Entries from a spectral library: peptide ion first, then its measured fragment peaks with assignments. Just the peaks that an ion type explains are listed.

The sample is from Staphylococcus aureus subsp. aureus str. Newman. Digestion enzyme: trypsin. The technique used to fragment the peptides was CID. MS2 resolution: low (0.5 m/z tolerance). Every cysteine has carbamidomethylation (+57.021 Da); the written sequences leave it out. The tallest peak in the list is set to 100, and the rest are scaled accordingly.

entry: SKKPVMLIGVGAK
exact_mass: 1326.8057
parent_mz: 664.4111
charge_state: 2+
mz: [216.09, 326.26, 344.22, 431.30, 493.05, 544.37, 556.99, 591.48, 655.18, 657.57, 788.52, 789.59, 897.63, 984.67, 985.65, 1053.71, 1112.76, 1113.84]
ab: [7, 2, 5, 4, 3, 2, 46, 2, 12, 3, 3, 1, 3, 100, 27, 3, 10, 5]
ann: ["b2", "b3-H2O", "b3", "y5", "y10++", "y6", "y11++", "b12++", "parent-H2O++", "y7", "y8", "y8 13C", "b8", "y10", "y10 13C", "b10", "y11", "y11 13C"]
Estimated probability: 99%

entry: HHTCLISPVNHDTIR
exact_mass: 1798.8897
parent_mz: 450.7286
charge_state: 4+
mz: [275.18, 325.07, 346.94, 381.64, 389.37, 425.26, 476.20, 519.95, 536.18, 537.21, 576.53, 633.00, 649.37, 650.30, 755.31, 762.38]
ab: [3, 9, 9, 9, 2, 11, 27, 100, 12, 2, 40, 13, 20, 6, 2, 3]
ann: ["b2", "b5++", "y9+++", "b6++", "y3", "b7++", "y8++", "y9++", "b4", "b4 13C", "y10++", "y11++", "b5", "b5 13C", "y6", "b6"]
Estimated probability: 99%

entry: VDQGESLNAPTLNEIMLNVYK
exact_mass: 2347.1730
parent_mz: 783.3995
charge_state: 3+
mz: [523.33, 636.48, 718.14, 734.94, 753.49, 767.51, 810.57, 910.60, 914.53, 1020.10, 1067.46, 1123.84, 1125.37]
ab: [48, 44, 59, 33, 47, 87, 50, 37, 49, 37, 100, 36, 27]
ann: ["y4", "y5", "y12++", "b14++", "y13++", "y6", "y14++", "y16++", "b9", "b19++", "y19++", "y9", "y20++"]
Estimated probability: 99%